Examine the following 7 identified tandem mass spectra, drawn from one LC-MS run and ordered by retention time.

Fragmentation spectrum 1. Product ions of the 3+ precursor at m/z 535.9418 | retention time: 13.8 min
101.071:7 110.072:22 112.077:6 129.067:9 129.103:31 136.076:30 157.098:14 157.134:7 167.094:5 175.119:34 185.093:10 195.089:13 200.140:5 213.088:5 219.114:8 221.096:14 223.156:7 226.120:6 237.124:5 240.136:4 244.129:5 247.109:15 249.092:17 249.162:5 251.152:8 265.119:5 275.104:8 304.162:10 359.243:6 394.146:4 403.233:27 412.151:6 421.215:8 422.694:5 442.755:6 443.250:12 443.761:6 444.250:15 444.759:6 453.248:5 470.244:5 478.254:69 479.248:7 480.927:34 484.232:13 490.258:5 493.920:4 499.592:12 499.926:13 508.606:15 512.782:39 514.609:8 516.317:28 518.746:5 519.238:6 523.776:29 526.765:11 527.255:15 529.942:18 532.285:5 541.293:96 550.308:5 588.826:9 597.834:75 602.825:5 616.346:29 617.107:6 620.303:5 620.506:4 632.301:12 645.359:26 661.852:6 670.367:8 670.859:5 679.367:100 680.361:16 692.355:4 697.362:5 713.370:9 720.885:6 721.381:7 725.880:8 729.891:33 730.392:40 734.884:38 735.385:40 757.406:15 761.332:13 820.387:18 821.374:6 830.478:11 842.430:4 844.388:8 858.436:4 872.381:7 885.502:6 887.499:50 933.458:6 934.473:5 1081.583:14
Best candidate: M(+15.99)TYIGHGGKEIVER
Certainty: 0.99
Mass error: +3.4 ppm
Measured neutral mass: 1604.804 Da
Order taken from the database: G8-K9
Explained peaks:
110.072	immonium H
136.076	immonium Y
167.094	internal-GH-CO
175.119	y1
185.093	b2-CH4SO
195.089	internal-GH
221.096	a2
237.124	internal-TY-CO
247.109	internal-TY-H2O
249.092	b2
265.119	internal-TY
304.162	y2
394.146	b3-H2O
403.233	y3
412.151	b3
444.250	y8++
453.248	y12+++
512.782	y9++
514.609	precursor-CH4SO+++
516.317	y4
529.942	precursor-H2O+++
532.285	y10-H2O++
541.293	y10++
588.826	y11-H2O++
597.834	y11++
645.359	y5
670.367	y12-H2O++
670.859	y12-NH3++
679.367	y12++
720.885	y13-H2O++
721.381	y13-NH3++
729.891	y13++
730.392	y13++ 13C
830.478	y7
887.499	y8
1081.583	y10

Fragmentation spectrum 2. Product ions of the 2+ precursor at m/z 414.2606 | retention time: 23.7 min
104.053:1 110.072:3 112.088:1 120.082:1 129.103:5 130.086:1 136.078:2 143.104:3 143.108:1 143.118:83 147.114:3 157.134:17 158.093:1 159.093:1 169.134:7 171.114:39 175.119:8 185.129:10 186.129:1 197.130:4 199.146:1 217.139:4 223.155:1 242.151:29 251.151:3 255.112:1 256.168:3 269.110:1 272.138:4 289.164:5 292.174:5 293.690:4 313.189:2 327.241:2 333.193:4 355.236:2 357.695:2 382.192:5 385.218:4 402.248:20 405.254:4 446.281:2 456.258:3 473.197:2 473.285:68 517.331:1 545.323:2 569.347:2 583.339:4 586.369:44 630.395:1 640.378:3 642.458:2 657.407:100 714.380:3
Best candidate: GIALALNR
Certainty: 0.99
Mass error: +5.0 ppm
Measured neutral mass: 826.507 Da
Order taken from the database: G1-I2
Explained peaks:
112.088	immonium R-NH3
143.118	a2
157.134	internal-IA-CO
158.093	y1-NH3
171.114	b2
175.119	y1
185.129	internal-IA
242.151	b3
256.168	internal-ALA
272.138	y2-NH3
289.164	y2
293.690	y5++
327.241	a4
355.236	b4
385.218	y3-NH3
402.248	y3
405.254	precursor-H2O++
456.258	y4-NH3
473.285	y4
569.347	y5-NH3
586.369	y5
640.378	y6-NH3
657.407	y6

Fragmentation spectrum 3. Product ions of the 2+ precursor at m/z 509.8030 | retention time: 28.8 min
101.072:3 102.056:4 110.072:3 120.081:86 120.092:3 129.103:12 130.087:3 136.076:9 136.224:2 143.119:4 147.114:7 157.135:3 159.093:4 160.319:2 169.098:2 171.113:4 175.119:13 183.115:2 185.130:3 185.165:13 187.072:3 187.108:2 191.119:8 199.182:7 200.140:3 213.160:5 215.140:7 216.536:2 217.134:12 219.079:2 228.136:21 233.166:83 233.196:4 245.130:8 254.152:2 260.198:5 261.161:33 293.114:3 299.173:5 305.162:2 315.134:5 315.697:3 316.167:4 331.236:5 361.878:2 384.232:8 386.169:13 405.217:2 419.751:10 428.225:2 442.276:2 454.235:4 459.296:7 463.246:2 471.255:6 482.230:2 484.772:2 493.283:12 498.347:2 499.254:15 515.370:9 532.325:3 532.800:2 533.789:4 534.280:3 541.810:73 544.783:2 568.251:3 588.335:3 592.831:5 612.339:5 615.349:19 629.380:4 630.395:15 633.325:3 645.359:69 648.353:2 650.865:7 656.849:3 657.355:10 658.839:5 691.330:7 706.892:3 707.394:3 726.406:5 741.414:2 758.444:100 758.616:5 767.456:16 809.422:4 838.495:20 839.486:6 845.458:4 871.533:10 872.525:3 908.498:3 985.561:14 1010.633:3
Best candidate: FLIGEQALK
Certainty: 0.99
Mass error: +5.5 ppm
Measured neutral mass: 1017.591 Da
Order taken from the database: none
Explained peaks:
101.072	immonium Q
102.056	immonium E
120.081	immonium F
129.103	y1-H2O
130.087	y1-NH3
143.119	internal-IG-CO
147.114	y1
157.135	internal-AL-CO
171.113	internal-IG
185.130	internal-AL
187.072	internal-GE
233.166	a2
260.198	y2
261.161	b2
315.134	internal-GEQ
331.236	y3
386.169	internal-GEQA
459.296	y4
588.335	y5
645.359	y6
741.414	y7-NH3
758.444	y7
871.533	y8

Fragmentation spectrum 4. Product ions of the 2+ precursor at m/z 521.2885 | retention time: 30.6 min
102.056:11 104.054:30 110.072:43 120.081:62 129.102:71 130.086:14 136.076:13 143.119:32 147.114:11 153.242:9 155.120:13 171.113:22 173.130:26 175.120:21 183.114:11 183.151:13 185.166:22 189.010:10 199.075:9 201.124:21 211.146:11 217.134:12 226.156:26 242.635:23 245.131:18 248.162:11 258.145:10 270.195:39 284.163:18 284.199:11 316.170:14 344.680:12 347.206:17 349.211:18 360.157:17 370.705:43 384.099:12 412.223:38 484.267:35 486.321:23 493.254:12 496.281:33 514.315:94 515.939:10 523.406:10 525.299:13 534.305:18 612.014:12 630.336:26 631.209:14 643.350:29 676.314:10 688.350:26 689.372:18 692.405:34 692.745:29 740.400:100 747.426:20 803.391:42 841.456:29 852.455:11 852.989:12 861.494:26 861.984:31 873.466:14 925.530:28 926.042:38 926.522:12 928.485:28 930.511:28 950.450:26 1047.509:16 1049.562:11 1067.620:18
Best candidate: LSTPFFTTK
Certainty: 0.99
Mass error: +7.9 ppm
Measured neutral mass: 1040.562 Da
Order taken from the database: none
Explained peaks:
120.081	immonium F
129.102	y1-H2O
130.086	y1-NH3
147.114	y1
173.130	a2
183.114	b2-H2O
201.124	b2
248.162	y2
284.163	b3-H2O
349.211	y3
370.705	y6++
412.223	y7-H2O++
496.281	y4
643.350	y5
740.400	y6
841.456	y7
928.485	y8

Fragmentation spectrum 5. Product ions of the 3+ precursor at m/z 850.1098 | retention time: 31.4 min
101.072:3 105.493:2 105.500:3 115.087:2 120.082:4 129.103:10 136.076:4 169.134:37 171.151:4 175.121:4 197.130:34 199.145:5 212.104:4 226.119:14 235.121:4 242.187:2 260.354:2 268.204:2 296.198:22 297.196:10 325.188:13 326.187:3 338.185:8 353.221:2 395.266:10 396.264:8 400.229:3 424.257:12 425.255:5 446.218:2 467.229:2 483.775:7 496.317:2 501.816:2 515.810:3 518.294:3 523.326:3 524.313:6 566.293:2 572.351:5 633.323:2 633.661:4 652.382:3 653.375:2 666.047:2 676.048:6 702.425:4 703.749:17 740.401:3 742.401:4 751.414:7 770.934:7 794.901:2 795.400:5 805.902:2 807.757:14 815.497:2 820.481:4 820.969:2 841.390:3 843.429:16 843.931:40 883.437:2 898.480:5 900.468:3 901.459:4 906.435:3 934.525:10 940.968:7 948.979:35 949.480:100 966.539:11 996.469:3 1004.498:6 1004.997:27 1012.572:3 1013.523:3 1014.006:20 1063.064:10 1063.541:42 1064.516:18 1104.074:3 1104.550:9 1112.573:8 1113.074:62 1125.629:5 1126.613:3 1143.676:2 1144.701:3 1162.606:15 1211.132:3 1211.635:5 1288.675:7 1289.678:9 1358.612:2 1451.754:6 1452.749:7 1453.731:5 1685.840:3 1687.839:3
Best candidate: GAPVVVEPNPHYYNLFGKVEYR
Certainty: 0.99
Mass error: +6.5 ppm
Measured neutral mass: 2547.308 Da
Order taken from the database: G1-P3, P8-N9, Y13-L15, G17-K18
Explained peaks:
101.072	a2
120.082	immonium F
136.076	immonium Y
175.121	y1
226.119	b3
296.198	internal-PVV
325.188	b4
338.185	y2
395.266	internal-PVVV
396.264	a5
424.257	b5
446.218	internal-PNPH
467.229	y3
523.326	b6
524.313	internal-PVVVE
566.293	y4
751.414	y6
794.901	y12++
843.429	y13++
898.480	y7
948.979	y15++
1004.498	y16-H2O++
1004.997	y16-NH3++
1112.573	y18++
1288.675	y10
1289.678	y10 13C
1451.754	y11
1452.749	y11 13C
1685.840	y13

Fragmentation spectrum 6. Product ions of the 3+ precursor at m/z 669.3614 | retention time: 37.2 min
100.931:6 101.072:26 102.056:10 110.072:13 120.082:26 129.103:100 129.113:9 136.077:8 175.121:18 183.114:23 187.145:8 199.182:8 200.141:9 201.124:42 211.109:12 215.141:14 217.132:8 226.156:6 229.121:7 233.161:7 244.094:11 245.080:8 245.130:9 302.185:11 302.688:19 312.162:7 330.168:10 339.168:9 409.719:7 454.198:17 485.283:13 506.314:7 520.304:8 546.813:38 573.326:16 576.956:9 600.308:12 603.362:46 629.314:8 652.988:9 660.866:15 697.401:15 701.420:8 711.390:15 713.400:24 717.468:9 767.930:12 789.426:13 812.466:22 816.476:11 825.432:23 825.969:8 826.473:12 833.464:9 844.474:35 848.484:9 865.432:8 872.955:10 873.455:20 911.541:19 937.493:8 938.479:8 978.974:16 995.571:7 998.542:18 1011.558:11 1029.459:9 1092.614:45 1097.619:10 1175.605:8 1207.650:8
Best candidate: EVQDLTLDPFFKPSLEK
Certainty: 0.90
Mass error: +10.7 ppm
Measured neutral mass: 2005.062 Da
Order taken from the database: E1-V2, P13-K17
Explained peaks:
101.072	immonium Q
102.056	a1
120.082	immonium F
129.103	y1-H2O
201.124	a2
211.109	b2-H2O
229.121	b2
330.168	internal-DLT
339.168	b3-H2O
454.198	b4-H2O
546.813	y9++
573.326	y5
660.866	y11++
701.420	y6
711.390	y12++
767.930	y13++
825.432	y14++
848.484	y7
995.571	y8
1092.614	y9
1207.650	y10

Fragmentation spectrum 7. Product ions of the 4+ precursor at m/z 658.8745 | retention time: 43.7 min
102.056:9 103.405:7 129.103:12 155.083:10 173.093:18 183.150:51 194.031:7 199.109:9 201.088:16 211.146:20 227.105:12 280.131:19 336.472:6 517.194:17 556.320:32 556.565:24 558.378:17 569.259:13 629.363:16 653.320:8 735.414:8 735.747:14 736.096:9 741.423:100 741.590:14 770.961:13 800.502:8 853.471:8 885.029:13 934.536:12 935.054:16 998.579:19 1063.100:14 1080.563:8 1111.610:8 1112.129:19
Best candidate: EAPLPEQVDLGLLKEEAELALARK
Certainty: 0.90
Mass error: +7.8 ppm
Measured neutral mass: 2631.469 Da
Order taken from the database: E1-A2, P3-L4, D9-L10, G11-L13, K14-A17, E18-L19, A20-K24
Explained peaks:
102.056	a1
129.103	y1-H2O
173.093	a2
183.150	internal-PL-CO
199.109	internal-PE-CO
201.088	b2
211.146	internal-PL
227.105	internal-PE
280.131	b3-H2O
558.378	y5
569.259	internal-PEQVD
629.363	y11++
741.423	y20+++
770.961	y14++
800.502	y7
885.029	y16++
934.536	y17++
998.579	y18++
1063.100	y19++
1111.610	y20++

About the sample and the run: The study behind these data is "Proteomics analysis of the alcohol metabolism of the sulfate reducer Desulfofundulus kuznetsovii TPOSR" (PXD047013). Sample source (organism): Desulfofundulus sp. TPOSR. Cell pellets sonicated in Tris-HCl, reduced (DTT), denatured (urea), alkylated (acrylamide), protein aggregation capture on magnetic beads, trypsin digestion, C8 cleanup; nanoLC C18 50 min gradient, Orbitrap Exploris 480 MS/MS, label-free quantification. Conditions of this sample: strain: TPOSR (DSM 110707); genome: GCF_011393055.1; material: cells; treatment: lactate (20 mM) as electron donor; time: mid-exponential phase. Protease for the digest: trypsin. Instrument: Orbitrap Exploris 480; fragmentation: HCD.